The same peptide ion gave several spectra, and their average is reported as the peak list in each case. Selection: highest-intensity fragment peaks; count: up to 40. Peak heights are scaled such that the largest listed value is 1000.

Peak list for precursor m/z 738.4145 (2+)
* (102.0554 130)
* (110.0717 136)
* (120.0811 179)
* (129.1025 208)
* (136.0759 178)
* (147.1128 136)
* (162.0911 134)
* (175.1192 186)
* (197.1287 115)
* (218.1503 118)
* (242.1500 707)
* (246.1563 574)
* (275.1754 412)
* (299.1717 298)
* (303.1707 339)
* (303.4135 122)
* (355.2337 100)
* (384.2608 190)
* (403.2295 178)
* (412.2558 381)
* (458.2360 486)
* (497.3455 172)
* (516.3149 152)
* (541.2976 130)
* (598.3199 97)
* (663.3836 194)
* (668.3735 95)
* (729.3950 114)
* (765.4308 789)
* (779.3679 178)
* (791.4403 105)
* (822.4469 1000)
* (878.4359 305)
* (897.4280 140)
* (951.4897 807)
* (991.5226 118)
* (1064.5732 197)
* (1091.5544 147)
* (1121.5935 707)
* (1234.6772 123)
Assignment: GAILGIEGPPIPDAR
P(correct): 99%
Share of listed intensity explained: 60%
Backbone bonds with an ion: 10 of 14
Order not shown by the fragments: G1-I3, P10-I11, P12-D13
Identified fragments: imm. E = 102.0554, y1 = 175.1192, b3 = 242.1500, y2 = 246.1563, b4 = 355.2337, a5 = 384.2608, b5 = 412.2558, y4 = 458.2360, y6 = 668.3735, y7 = 765.4308, y8 = 822.4469, y9 = 951.4897, y10 = 1064.5732, y11 = 1121.5935, y12 = 1234.6772

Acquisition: The analysed material came from Escherichia coli. Fragmentation was carried out by HCD.